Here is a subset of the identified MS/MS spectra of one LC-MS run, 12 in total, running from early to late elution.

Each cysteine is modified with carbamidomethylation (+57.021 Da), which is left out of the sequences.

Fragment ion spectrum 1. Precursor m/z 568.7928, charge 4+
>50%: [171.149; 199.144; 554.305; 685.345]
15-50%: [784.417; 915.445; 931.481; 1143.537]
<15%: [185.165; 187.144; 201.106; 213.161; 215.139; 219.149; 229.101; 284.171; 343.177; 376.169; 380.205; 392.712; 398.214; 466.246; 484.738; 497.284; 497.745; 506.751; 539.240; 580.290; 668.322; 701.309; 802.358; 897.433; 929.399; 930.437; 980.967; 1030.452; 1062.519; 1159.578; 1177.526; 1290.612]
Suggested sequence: VVLTGPSKDDTPMFVMGVNHK, probability 0.99
Mods: none; Elemental formula: C100H162N26O30S2; Calculated mass: 2271.1392 Da; Explained intensity: 80%; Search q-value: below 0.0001; Observed mass: 2271.142 Da
Fragment annotation: y2 (284.171), y3 (398.214), y4 (497.284), y5 (554.305), y6 (685.345), y6(2+) (343.177), y7 (784.417), y7(2+) (392.712), y8 (931.481), y8(2+) (466.246), y9 (1062.519), y10 (1159.578), y10(2+) (580.290), y17(2+) (930.437), y18(2+) (980.967), b2 (199.144), y3-H2O (380.205), y6-NH3 (668.322), a2 (171.149), int VL-CO (185.165), int LT-CO (187.144), int PM-CO (201.106), int VL (213.161), int LT (215.139), int PM (229.101), int PMF (376.169)

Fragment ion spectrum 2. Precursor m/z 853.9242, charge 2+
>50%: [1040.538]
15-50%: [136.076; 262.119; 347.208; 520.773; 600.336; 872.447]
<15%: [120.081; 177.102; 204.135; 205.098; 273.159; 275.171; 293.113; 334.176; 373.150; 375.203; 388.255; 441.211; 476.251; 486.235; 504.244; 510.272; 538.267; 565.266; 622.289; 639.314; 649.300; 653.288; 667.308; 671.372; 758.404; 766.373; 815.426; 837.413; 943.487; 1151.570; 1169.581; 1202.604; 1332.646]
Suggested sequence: GFGLYEPAGGSAPDIAGK, probability 0.99
Mods: none; Elemental formula: C77H115N19O25; Calculated mass: 1705.8312 Da; Explained intensity: 88%; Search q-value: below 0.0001; Observed mass: 1705.834 Da
Fragment annotation: y2 (204.135), y3 (275.171), y4 (388.255), y6 (600.336), y7 (671.372), y8 (758.404), y9 (815.426), y10 (872.447), y11 (943.487), y12 (1040.538), y12(2+) (520.773), y13 (1169.581), y14 (1332.646), b2 (205.098), b3 (262.119), b4 (375.203), b5 (538.267), b6 (667.308), y13-H2O (1151.570), b6-H2O (649.300), a2 (177.102), a4 (347.208), a5 (510.272), a6 (639.314), int YE (293.113), int GLY (334.176), int PAGGSA (441.211), imm F (120.081), imm Y (136.076)

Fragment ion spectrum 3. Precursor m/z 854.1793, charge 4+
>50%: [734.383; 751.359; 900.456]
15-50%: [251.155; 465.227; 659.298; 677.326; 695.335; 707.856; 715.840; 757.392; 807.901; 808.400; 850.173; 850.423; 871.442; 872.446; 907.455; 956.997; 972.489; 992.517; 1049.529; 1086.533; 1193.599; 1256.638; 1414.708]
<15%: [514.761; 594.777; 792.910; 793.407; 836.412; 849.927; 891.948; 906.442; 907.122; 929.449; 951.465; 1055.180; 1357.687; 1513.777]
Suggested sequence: HIEDSIPHVCELALGGTAVGTGLNTHPEYAVR, probability 0.99
Mods: only the fixed ones; Elemental formula: C148H233N43O48S; Calculated mass: 3412.6834 Da; Explained intensity: 90%; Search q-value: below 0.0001; Observed mass: 3412.688 Da
Fragment annotation: y6 (734.383), y7 (871.442), y8 (972.489), y9 (1086.533), y11 (1256.638), y12 (1357.687), y13 (1414.708), y13(2+) (707.856), y14 (1513.777), y14(2+) (757.392), y15(2+) (792.910), y18(2+) (900.456), y19(2+) (956.997), y20(2+) (992.517), y23(2+) (1193.599), y26(3+) (907.122), y30(3+) (1055.180), b6 (695.335), b8 (929.449), b8(2+) (465.227), b9(2+) (514.761), b10(2+) (594.777), b11(2+) (659.298), b12(2+) (715.840), b13(2+) (751.359), b14(2+) (807.901), b15(2+) (836.412), y18-NH3(2+) (891.948), b6-H2O (677.326), b17-H2O(2+) (906.442), prec-NH3(4+) (849.927), y15(2+) M+1 (793.407), b14(2+) M+1 (808.400), prec-NH3(4+) M+1 (850.173), prec-NH3(4+) M+2 (850.423), y26(3+) M+1 (907.455)

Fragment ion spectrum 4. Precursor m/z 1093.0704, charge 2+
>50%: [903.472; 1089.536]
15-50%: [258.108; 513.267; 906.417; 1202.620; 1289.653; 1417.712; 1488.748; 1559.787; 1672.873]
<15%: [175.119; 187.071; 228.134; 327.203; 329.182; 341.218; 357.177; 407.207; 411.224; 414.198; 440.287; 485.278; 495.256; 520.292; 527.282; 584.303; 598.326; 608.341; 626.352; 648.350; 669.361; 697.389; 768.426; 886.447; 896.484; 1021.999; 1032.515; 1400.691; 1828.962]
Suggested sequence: GEAVGVIAAQSIGEPGTQLTMR, probability 0.99
Mods: none; Elemental formula: C92H157N27O32S; Calculated mass: 2184.1209 Da; Explained intensity: 90%; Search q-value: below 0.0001; Observed mass: 2184.126 Da
Fragment annotation: y1 (175.119), y3 (407.207), y4 (520.292), y5 (648.350), y8 (903.472), y9 (1032.515), y10 (1089.536), y11 (1202.620), y12 (1289.653), y13 (1417.712), y14 (1488.748), y15 (1559.787), y16 (1672.873), y18 (1828.962), b2 (187.071), b3 (258.108), b4 (357.177), b5 (414.198), b6 (513.267), b7 (626.352), b8 (697.389), b9 (768.426), b10 (896.484), y13-NH3 (1400.691), b6-H2O (495.256), b7-H2O (608.341), a4 (329.182), a6 (485.278), int AVG (228.134), int AVGV (327.203), int GVIA (341.218), int PGTQLT (598.326)

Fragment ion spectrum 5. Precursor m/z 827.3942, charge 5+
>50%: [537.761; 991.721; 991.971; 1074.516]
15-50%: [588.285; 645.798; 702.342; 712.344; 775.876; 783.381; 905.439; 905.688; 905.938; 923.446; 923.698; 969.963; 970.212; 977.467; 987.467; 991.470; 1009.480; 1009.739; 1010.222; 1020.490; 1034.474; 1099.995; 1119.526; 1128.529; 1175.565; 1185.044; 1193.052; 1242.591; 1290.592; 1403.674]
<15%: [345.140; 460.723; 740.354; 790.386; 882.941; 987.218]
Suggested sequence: VASGEAGGITQHIGAYHVETDSGMITFLDTPGHAAFTSMR, probability 0.90
Mods: none; Elemental formula: C179H274N50O59S2; Calculated mass: 4131.9419 Da; Explained intensity: 52%; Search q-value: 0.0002; Observed mass: 4131.935 Da
Fragment annotation: y6 (712.344), y7 (783.381), y8(2+) (460.723), y9 (977.467), y10 (1074.516), y10(2+) (537.761), y11 (1175.565), y11(2+) (588.285), y12 (1290.592), y12(2+) (645.798), y13 (1403.674), y13(2+) (702.342), y14(2+) (775.876), y16(2+) (882.941), y19(2+) (1020.490), y21(2+) (1128.529), y22(2+) (1193.052), y23(2+) (1242.591), b23(2+) (1119.526), b24(2+) (1185.044), int ASGE (345.140)

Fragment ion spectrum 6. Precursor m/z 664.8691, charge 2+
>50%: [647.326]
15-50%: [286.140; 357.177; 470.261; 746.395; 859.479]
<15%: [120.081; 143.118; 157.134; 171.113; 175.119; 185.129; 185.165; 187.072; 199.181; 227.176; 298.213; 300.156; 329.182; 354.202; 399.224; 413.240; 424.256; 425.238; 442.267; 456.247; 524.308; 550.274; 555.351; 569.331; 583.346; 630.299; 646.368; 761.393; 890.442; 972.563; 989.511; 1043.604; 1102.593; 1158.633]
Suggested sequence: GLDAILVPGGFGGR, probability 0.99
Mods: none; Elemental formula: C60H97N17O17; Calculated mass: 1327.7248 Da; Explained intensity: 87%; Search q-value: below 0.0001; Observed mass: 1327.724 Da
Fragment annotation: y1 (175.119), y6 (550.274), y7 (647.326), y8 (746.395), y9 (859.479), y10 (972.563), y11 (1043.604), y12 (1158.633), b2 (171.113), b3 (286.140), b4 (357.177), b5 (470.261), b6 (583.346), y7-NH3 (630.299), a2 (143.118), a4 (329.182), a5 (442.267), a6 (555.351), int AI-CO (157.134), int AI (185.129), int DA (187.072), int IL-CO (199.181), int IL (227.176), int AIL (298.213), int LDA (300.156), int LDAI (413.240), imm F (120.081)

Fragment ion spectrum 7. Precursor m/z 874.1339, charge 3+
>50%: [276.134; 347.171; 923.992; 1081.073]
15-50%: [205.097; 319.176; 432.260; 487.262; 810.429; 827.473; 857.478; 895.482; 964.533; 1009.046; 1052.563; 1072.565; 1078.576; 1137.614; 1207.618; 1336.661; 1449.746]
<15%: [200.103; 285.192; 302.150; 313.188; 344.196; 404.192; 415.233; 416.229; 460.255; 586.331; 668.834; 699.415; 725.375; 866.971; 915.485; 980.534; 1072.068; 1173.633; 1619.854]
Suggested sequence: FGAAIGSGIGGLGLIEENHGALVASGPR, probability 0.99
Mods: none; Elemental formula: C115H186N34O36; Calculated mass: 2619.3769 Da; Explained intensity: 91%; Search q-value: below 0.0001; Observed mass: 2619.380 Da
Fragment annotation: y4 (416.229), y5 (487.262), y6 (586.331), y7 (699.415), y9 (827.473), y10 (964.533), y11 (1078.576), y12 (1207.618), y13 (1336.661), y13(2+) (668.834), y14 (1449.746), y14(2+) (725.375), y16 (1619.854), y16(2+) (810.429), y17(2+) (866.971), y18(2+) (895.482), y19(2+) (923.992), y20(2+) (980.534), y21(2+) (1009.046), y22(2+) (1052.563), y23(2+) (1081.073), y24(2+) (1137.614), b2 (205.097), b3 (276.134), b4 (347.171), b5 (460.255), y4-NH3(2+) (200.103), y19-NH3(2+) (915.485), y23-H2O(2+) (1072.068), y23-NH3(2+) (1072.565), a4 (319.176), a5 (432.260), int GAAI (313.188)

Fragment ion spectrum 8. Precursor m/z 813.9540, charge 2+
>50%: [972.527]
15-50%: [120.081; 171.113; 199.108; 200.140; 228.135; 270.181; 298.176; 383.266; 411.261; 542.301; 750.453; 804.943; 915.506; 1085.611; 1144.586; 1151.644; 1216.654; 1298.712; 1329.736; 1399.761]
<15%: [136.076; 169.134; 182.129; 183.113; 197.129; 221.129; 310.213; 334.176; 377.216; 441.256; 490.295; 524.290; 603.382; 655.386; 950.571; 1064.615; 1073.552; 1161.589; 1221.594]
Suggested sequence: TPVIMIGPGTGIAPFR, probability 0.99
Mods: none; Elemental formula: C75H123N19O19S; Calculated mass: 1625.8963 Da; Explained intensity: 65%; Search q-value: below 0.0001; Observed mass: 1625.893 Da
Fragment annotation: y9 (915.506), y10 (972.527), y11 (1085.611), y12 (1216.654), y13 (1329.736), b2 (199.108), b3 (298.176), b4 (411.261), b5 (542.301), b6 (655.386), b5-H2O (524.290), a2 (171.113), a3 (270.181), a4 (383.266), prec-H2O(2+) (804.943), int PV-CO (169.134), int PV (197.129), int PVI (310.213), int PVIM (441.256), imm F (120.081)
Looks chimeric with: QVTFSNSIFIITTR [z=2] - b2 (228.135), y3 (377.216), y4 (490.295), y5 (603.382), y6 (750.453), y8 (950.571), y9 (1064.615), y10 (1151.644), y11 (1298.712), y12 (1399.761)

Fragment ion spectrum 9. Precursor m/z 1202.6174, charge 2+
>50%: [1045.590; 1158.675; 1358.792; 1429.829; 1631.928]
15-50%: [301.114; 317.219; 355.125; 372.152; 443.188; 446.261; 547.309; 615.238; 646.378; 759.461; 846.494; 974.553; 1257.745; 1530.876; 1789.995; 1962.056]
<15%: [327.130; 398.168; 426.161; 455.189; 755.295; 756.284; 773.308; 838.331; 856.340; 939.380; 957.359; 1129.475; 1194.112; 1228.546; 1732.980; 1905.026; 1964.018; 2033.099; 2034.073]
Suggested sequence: ANDAAGDGTTTATVLAQSIVTEGLK, probability 0.99
Mods: none; Elemental formula: C100H170N28O40; Calculated mass: 2403.2129 Da; Explained intensity: 92%; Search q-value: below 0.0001; Observed mass: 2403.220 Da
Fragment annotation: y3 (317.219), y4 (446.261), y5 (547.309), y6 (646.378), y7 (759.461), y8 (846.494), y9 (974.553), y10 (1045.590), y11 (1158.675), y12 (1257.745), y13 (1358.792), y14 (1429.829), y15 (1530.876), y16 (1631.928), y17 (1732.980), y18 (1789.995), y19 (1905.026), y20 (1962.056), b3 (301.114), b4 (372.152), b5 (443.188), b7 (615.238), b9 (773.308), b4-NH3 (355.125), b5-NH3 (426.161), b9-H2O (755.295), b9-NH3 (756.284), b10-H2O (856.340), b13-H2O (1129.475), b14-H2O (1228.546), prec-NH3(2+) (1194.112)

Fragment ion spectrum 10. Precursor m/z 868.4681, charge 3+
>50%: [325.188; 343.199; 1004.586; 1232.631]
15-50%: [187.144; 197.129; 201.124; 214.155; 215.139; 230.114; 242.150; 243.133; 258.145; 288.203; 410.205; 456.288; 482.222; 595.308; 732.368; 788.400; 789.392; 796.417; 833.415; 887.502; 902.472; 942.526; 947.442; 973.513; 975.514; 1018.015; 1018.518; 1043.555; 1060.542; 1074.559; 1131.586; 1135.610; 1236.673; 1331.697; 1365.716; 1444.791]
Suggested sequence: ITQLLNESLM[Oxidation]LVTALNTHIGYDK, probability 0.99
Mods: oxidation on M10; Elemental formula: C115H191N29O37S; Calculated mass: 2602.3676 Da; Explained intensity: 61%; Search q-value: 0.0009; Observed mass: 2602.382 Da
Fragment annotation: y4 (482.222), y5 (595.308), y6 (732.368), y7 (833.415), y9 (1060.542), y10 (1131.586), y11 (1232.631), y12 (1331.697), y13 (1444.791), y14(2+) (796.417), y18(2+) (1018.015), y19(2+) (1074.559), b2 (215.139), b3 (343.199), b4 (456.288), b2-H2O (197.129), b3-H2O (325.188), a2 (187.144), int SL (201.124), int QL-CO (214.155), int TQ (230.114), int QL (242.150), y18(2+) M+1 (1018.518)

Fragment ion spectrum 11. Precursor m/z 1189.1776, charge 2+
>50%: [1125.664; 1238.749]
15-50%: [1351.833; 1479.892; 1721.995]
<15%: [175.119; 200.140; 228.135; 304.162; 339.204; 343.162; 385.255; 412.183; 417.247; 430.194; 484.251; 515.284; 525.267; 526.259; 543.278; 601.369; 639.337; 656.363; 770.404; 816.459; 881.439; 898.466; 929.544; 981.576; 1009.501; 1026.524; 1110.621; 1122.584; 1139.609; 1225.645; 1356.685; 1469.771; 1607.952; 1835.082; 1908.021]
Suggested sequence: NIDSLLNQQILPVLSQALLER, probability 0.99
Mods: none; Elemental formula: C105H181N29O33; Calculated mass: 2376.3377 Da; Explained intensity: 87%; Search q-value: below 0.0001; Observed mass: 2376.341 Da
Fragment annotation: y1 (175.119), y2 (304.162), y3 (417.247), y5 (601.369), y7 (816.459), y8 (929.544), y10 (1125.664), y11 (1238.749), y12 (1351.833), y13 (1479.892), y14 (1607.952), y15 (1721.995), y16 (1835.082), b2 (228.135), b3 (343.162), b4 (430.194), b5 (543.278), b6 (656.363), b7 (770.404), b8 (898.466), b9 (1026.524), b10 (1139.609), b4-H2O (412.183), b5-H2O (525.267), b6-NH3 (639.337), b8-NH3 (881.439), b9-NH3 (1009.501), b10-NH3 (1122.584), a2 (200.140), a5 (515.284), int LNQQ (484.251)

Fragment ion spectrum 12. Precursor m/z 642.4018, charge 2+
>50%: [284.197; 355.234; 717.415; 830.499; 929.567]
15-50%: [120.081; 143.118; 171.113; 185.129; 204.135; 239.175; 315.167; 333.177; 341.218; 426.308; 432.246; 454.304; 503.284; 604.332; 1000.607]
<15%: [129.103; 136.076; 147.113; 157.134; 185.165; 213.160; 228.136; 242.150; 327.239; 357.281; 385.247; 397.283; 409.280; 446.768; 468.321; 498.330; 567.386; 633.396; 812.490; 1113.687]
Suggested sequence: GLLAVILTAVEGK, probability 0.99
Mods: none; Elemental formula: C59H106N14O17; Calculated mass: 1282.7860 Da; Explained intensity: 86%; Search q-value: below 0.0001; Observed mass: 1282.789 Da
Fragment annotation: y1 (147.113), y2 (204.135), y3 (333.177), y4 (432.246), y5 (503.284), y6 (604.332), y7 (717.415), y8 (830.499), y9 (929.567), y10 (1000.607), y11 (1113.687), b2 (171.113), b3 (284.197), b4 (355.234), b5 (454.304), b6 (567.386), y1-H2O (129.103), y3-H2O (315.167), y8-H2O (812.490), a2 (143.118), a4 (327.239), a5 (426.308), prec-H2O(2+) (633.396), int LA-CO (157.134), int LA (185.129), int VI-CO (185.165), int VI (213.160), int LTAV (385.247), int LLAV (397.283)

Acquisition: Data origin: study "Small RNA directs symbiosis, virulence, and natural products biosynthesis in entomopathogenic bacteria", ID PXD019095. This sample is of Photorhabdus laumondii origin. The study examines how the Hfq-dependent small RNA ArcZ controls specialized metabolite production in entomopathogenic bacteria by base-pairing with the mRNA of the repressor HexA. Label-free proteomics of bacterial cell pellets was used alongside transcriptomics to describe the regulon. The proteins underwent trypsin digestion. Spectrometer: Q Exactive.